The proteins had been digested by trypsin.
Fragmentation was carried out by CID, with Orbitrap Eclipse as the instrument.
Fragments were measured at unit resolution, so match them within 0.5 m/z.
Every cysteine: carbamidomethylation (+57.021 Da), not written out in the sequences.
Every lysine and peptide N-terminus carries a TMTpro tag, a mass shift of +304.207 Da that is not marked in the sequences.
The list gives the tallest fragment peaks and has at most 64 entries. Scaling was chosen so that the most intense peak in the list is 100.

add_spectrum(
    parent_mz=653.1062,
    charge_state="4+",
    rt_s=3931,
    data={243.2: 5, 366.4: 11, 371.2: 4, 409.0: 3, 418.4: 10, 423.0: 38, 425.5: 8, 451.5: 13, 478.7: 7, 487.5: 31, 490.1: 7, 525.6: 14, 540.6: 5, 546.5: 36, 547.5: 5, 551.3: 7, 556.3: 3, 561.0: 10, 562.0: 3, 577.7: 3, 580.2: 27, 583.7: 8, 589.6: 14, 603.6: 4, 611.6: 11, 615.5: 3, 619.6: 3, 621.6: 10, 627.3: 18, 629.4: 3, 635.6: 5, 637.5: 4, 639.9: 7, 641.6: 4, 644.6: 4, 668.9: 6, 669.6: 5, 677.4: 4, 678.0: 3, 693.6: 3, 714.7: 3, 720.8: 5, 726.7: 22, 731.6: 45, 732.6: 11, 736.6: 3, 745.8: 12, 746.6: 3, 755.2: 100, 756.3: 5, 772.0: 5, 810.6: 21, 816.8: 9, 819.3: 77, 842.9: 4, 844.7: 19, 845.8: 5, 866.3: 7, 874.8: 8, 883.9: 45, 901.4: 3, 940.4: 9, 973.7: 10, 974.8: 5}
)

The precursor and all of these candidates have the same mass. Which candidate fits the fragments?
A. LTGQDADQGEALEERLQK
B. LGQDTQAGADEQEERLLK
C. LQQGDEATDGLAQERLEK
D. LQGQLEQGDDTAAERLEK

D
Matched ions (b and y): 5 for A, 9 for B, 11 for C and 23 for D.

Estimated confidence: 99%
Ion assignments:
755.2  y11++
819.3  y12++
731.6  b4
883.9  y13++
423.0  b5++
546.5  b2
487.5  b6++
580.2  b8++
726.7  y10++
844.7  b5
627.3  y14+++
525.6  y6++
589.6  y13+++
451.5  y1
745.8  b11++
366.4  b4++
732.6  b4 M+1
611.6  y8++
418.4  b1
561.0  y7++
973.7  b6
816.8  b13++
940.4  y14++
668.9  y9++
845.8  b5 M+1
547.5  b2 M+1
974.8  b6 M+1
603.6  b3
637.5  b9++
693.6  y3